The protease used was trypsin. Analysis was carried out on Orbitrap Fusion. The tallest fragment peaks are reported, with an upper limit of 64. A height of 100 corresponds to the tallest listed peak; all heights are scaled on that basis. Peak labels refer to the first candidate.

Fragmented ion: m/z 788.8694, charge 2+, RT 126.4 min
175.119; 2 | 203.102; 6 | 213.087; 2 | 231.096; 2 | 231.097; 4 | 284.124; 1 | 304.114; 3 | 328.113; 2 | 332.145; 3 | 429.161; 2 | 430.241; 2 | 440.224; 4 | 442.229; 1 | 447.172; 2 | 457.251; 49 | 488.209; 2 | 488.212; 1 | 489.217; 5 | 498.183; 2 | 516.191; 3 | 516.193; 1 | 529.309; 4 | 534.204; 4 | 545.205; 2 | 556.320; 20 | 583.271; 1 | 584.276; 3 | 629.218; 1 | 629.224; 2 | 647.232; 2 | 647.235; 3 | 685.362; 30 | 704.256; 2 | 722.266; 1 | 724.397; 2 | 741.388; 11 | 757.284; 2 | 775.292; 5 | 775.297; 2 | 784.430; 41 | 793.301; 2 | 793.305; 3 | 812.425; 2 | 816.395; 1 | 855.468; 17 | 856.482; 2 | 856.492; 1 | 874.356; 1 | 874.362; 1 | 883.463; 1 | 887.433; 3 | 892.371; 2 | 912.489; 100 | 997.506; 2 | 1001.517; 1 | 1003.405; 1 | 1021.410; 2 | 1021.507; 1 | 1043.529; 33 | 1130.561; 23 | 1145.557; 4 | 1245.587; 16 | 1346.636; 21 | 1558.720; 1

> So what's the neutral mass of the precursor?
1575.724 Da, calculated as (m/z − 1.00728) × 2.

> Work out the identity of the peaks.
y1 +R: 175.119
y4 +PAN: 457.251
y5 +V: 556.320
y6 +E: 685.362
y7 +V: 784.430
y8 +A: 855.468
y9 +G: 912.489
y10 +M: 1043.529
y11 +S: 1130.561
y12 +D: 1245.587
y13 +T: 1346.636
b2 +TE: 231.097
b3 +T: 332.145
b4 +D: 447.172
b5 +S: 534.204
b7 +MG: 722.266
b8 +A: 793.305
b9 +V: 892.371
b10 +E: 1021.410
y4-NH3: 440.224
b2-H2O: 213.087
b4-H2O: 429.161
b5-H2O: 516.193
b6-H2O: 647.235
b7-H2O: 704.256
b8-H2O: 775.292
b9-H2O: 874.362
b10-H2O: 1003.405
a2: 203.102
int(TDS): 304.114

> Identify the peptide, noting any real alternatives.
TETDSMGAVEVPANR - 0.99

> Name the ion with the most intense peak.
The annotation at m/z 912.489 is y9, which stands for the last 9 residues (GAVEVPANR), charge 1+.

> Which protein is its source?
Fumarate hydratase class II (fumC, A0A857A616), residues 7 to 21.